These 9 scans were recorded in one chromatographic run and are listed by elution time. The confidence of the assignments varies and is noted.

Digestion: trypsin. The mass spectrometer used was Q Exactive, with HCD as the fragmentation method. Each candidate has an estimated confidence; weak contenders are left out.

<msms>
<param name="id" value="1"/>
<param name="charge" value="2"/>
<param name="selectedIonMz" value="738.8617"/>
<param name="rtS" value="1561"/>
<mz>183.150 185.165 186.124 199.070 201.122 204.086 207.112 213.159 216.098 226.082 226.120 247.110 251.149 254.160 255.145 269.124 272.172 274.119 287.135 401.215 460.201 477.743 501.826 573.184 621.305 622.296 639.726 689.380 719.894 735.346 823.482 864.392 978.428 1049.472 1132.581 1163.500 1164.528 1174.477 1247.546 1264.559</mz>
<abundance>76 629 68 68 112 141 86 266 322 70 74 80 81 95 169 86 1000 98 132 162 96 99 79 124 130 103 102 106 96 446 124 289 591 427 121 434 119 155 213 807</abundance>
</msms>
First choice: VITNANENYE[Carbamidomethyl]PR (low, 50%); alternatively another sequence or form (low, 50%)
Peak labels: {"272.172": "y2+", "1264.559": "y10+", "185.165": "a2+", "978.428": "y7+", "735.346": "y5+", "1163.500": "y9+", "1049.472": "y8+", "216.098": "int. TN", "864.392": "y6+", "213.159": "b2+", "1247.546": "y10-NH3+", "255.145": "y2-NH3+", "287.135": "int. TNA", "621.305": "y4+", "254.160": "y2-H2O+", "269.124": "int. TNA-H2O"}

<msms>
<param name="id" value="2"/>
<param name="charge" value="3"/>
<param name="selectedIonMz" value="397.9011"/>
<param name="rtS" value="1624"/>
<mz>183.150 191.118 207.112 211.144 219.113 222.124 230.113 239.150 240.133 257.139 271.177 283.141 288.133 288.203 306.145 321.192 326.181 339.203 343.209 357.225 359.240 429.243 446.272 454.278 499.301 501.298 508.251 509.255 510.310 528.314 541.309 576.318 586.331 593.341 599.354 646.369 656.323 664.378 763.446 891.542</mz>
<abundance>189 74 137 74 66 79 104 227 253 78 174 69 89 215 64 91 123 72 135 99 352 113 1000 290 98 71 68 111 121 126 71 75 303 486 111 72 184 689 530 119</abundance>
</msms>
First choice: ATQKVAFSALR (high, 99%)
Formula: C53H90N16O15
Theoretical neutral mass: 1190.6772 Da
Precursor error: +3.6 ppm
Peak labels: {"446.272": "y4+", "664.378": "y6+", "763.446": "y7+", "593.341": "y5+", "359.240": "y3+", "288.203": "y2+", "271.177": "y2-NH3+", "528.314": "b5+", "891.542": "y8+", "429.243": "b4+", "599.354": "b6+", "230.113": "int. TQ", "288.133": "int. AFS-H2O", "576.318": "y5-NH3+", "191.118": "int. AF-CO", "646.369": "y6-H2O+", "501.298": "y9-H2O++", "283.141": "b3-H2O+", "219.113": "int. AF", "306.145": "int. AFS"}

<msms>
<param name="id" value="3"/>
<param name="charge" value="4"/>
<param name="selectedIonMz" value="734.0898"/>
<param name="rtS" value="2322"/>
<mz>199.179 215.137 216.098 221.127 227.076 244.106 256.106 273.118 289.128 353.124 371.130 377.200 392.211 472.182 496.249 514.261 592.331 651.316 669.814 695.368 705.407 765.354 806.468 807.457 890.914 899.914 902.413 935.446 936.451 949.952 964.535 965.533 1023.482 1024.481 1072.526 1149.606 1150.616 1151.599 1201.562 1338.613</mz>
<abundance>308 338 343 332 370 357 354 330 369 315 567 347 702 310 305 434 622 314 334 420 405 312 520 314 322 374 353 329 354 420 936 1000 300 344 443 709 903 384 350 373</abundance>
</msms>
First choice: AYYGNYGGYYFDYWGQGTTLTVSSAK selected as M+1 (low, 55%); alternatively another sequence or form (low, 45%)
Peak labels: {"965.533": "y10+ 13C", "964.535": "y10+", "1150.616": "y12+ 13C", "1149.606": "y12+", "392.211": "y4+", "592.331": "y6+", "806.468": "y8+", "705.407": "y7+"}

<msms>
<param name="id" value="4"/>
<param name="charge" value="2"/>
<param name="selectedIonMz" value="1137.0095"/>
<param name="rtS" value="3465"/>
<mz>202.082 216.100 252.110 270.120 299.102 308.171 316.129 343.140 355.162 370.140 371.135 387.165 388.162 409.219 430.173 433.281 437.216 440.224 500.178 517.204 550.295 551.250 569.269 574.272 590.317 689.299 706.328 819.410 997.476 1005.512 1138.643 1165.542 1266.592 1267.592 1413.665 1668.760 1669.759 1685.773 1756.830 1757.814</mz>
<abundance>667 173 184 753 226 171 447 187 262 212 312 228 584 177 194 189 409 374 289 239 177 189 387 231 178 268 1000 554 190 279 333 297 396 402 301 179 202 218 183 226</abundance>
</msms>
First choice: SNWEAGNTFTC[Carbamidomethyl]SVLHEGLHN (high, 99%)
Formula: C97H141N29O33S
Theoretical neutral mass: 2271.9967 Da
Precursor error: +3.4 ppm
Peak labels: {"706.328": "y6+", "270.120": "y2+", "202.082": "b2+", "388.162": "b3+", "819.410": "y7+", "316.129": "int. WE", "437.216": "int. LHEG", "1267.592": "y11+ 13C", "1266.592": "y11+", "569.269": "y5+", "440.224": "y4+", "371.135": "b3-NH3+", "1413.665": "y12+", "1165.542": "y10+", "500.178": "b4-NH3+", "1005.512": "y9+", "689.299": "y6-NH3+", "517.204": "b4+", "574.272": "y10-H2O++", "387.165": "int. WEA", "1685.773": "y15+", "430.173": "int. NWE", "252.110": "y2-H2O+", "216.100": "int. NT", "308.171": "int. GLH"}

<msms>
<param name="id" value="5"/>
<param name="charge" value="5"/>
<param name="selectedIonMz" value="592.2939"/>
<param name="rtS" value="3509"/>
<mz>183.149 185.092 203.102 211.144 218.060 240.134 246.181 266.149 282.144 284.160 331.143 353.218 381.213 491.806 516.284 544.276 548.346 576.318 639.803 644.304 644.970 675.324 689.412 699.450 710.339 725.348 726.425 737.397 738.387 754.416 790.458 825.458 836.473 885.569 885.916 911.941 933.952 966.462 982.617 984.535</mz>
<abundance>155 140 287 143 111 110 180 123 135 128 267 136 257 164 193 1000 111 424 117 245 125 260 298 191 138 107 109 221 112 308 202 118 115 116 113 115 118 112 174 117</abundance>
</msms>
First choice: TTTAPSVYPLVPGC[Carbamidomethyl]SDTSGSSVTLGC[Carbamidomethyl]LVK selected as M+3 (low, 60%); alternatively another sequence or form (low, 40%)
Peak labels: {"544.276": "int. PSVYP", "576.318": "y5+", "689.412": "y6+", "203.102": "b2+", "331.143": "int. LGC[Carbamidomethyl]", "790.458": "y7+", "246.181": "y2+", "185.092": "b2-H2O+", "284.160": "int. PSV", "266.149": "int. PSV-H2O"}

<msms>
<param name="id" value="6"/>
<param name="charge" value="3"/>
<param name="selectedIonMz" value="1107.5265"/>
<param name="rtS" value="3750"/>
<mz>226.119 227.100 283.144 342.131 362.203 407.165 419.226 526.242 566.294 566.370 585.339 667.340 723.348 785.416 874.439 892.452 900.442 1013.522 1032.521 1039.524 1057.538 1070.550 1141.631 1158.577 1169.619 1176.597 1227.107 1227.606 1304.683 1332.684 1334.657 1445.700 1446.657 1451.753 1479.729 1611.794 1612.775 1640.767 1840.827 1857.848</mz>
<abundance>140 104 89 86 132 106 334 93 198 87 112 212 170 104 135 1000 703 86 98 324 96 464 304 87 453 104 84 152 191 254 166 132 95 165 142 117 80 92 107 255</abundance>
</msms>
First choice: ISRMEAEDLGIYFC[Carbamidomethyl]SQTTHVPW[Dioxidation]TFGGGTK (very low, 15%); alternatively ISRM[Dioxidation]EAEDLGIYFC[Carbamidomethyl]SQTTHVPWTFGGGTK (very low, 15%); alternatively another sequence or form (medium, 70%)
The doubt is over which residue is modified.
Peak labels, assuming the first: {"419.226": "y5+", "667.340": "y7+", "566.294": "y6+", "362.203": "y4+"}

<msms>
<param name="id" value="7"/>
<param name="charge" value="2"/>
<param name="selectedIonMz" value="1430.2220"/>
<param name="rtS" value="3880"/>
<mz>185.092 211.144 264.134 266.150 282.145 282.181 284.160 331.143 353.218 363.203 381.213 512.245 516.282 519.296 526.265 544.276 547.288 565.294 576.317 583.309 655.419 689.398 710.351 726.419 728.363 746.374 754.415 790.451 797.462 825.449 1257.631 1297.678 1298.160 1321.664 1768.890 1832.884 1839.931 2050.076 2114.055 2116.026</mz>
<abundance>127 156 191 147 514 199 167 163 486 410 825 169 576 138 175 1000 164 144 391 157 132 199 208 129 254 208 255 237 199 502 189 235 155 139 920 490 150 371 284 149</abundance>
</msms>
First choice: TTPPSVYPLAPGSAAQTN[Ammonia-loss]SM[Oxidation]VTLGC[Carbamidomethyl]LVK (very low, 30%); alternatively TTPPSVYPLAPGSAAQ[Ammonia-loss]TNSM[Oxidation]VTLGC[Carbamidomethyl]LVK (very low, 5%); alternatively another sequence or form (medium, 65%)
The doubt is over which residue is modified.
Peak labels, assuming the first: {"544.276": "int. PPSVY", "1768.890": "y18-CH4SO+", "381.213": "int. PPSV", "282.145": "b3-H2O+", "1832.884": "y18+", "576.317": "y5+", "2050.076": "y21-CH4SO+", "2114.055": "y21+", "728.363": "b7-H2O+", "790.451": "y7+", "746.374": "b7+", "689.398": "y6+", "282.181": "int. PLA", "512.245": "int. PGSAAQ", "284.160": "int. PSV", "331.143": "int. LGC[Carbamidomethyl]", "583.309": "b6+", "1839.931": "y19-CH4SO+", "266.150": "int. PSV-H2O", "565.294": "b6-H2O+", "1321.664": "y12+", "519.296": "y4+", "185.092": "b2-H2O+"}

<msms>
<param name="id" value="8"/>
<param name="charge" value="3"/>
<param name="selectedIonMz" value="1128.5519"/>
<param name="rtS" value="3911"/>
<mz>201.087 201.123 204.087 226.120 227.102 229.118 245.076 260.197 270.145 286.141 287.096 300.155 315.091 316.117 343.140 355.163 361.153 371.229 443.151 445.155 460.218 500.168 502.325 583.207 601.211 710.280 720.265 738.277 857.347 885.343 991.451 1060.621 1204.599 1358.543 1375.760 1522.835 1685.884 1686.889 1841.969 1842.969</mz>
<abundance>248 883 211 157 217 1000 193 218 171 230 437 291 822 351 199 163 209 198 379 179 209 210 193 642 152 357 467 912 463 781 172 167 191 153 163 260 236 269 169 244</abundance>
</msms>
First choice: VEAEDLGVYYC[Carbamidomethyl]FQASHVPWT[Dehydrated]FGGGTKLEIK (very low, 10%); alternatively VEAEDLGVYYC[Carbamidomethyl]FQASHVPWTFGGGT[Dehydrated]KLEIK (very low, 10%); alternatively VEAEDLGVYYC[Carbamidomethyl]FQAS[Dehydrated]HVPWTFGGGTKLEIK (very low, 10%); alternatively another sequence or form (medium, 70%)
The doubt is over which residue is modified.
Peak labels, assuming the first: {"229.118": "b2+", "201.123": "a2+", "300.155": "b3+", "286.141": "int. DLG", "260.197": "y2+", "371.229": "y3-H2O+", "502.325": "y4+", "1204.599": "y21++", "445.155": "int. EAED"}

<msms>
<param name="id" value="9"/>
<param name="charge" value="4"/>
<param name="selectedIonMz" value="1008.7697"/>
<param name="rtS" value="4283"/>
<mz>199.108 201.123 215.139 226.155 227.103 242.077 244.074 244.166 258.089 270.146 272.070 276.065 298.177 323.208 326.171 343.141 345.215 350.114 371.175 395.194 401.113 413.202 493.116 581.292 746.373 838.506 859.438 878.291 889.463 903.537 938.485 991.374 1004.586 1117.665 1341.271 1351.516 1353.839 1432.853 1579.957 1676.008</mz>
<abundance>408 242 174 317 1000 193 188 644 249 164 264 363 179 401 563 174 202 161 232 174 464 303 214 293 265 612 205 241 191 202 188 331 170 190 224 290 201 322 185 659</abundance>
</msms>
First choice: DC[Carbamidomethyl]GC[Carbamidomethyl]KPC[Carbamidomethyl]IC[Carbamidomethyl]TVPEVSSVFIFPPK[Formyl]PKDVLTITLTPK (very low, 20%); alternatively DC[Carbamidomethyl]GC[Carbamidomethyl]KPC[Carbamidomethyl]IC[Carbamidomethyl]TVPEVSSVFIFPPKPK[Formyl]DVLTITLTPK (very low, 10%); alternatively another sequence or form (medium, 70%)
The doubt is over which residue is modified.
Peak labels, assuming the first: {"1676.008": "y15+", "244.166": "y2+", "838.506": "y15++", "326.171": "int. VPE", "276.065": "b2+", "991.374": "b8+", "226.155": "y2-H2O+", "413.202": "int. PEVS", "1351.516": "b11+", "878.291": "b7+", "371.175": "int. PC[Carbamidomethyl]I", "1341.271": "y24++", "493.116": "b4+", "903.537": "y16-NH3++", "345.215": "y3+", "298.177": "int. TVP"}